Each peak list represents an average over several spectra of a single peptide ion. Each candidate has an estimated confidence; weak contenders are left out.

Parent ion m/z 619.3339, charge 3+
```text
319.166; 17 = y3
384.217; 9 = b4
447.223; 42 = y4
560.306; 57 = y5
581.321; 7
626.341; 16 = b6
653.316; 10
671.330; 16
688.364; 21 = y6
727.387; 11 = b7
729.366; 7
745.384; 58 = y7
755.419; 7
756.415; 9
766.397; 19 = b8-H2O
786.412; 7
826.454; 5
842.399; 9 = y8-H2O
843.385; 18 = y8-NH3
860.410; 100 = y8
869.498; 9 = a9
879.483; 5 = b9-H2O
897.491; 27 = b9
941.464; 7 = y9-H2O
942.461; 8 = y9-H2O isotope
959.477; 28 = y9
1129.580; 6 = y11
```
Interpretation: AALQEITGLVDGQLQSGR (confident)
Modifications: none
Bond coverage: 10 of 17

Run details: The sample was obtained from Zea mays. The experiment used CID for fragmentation.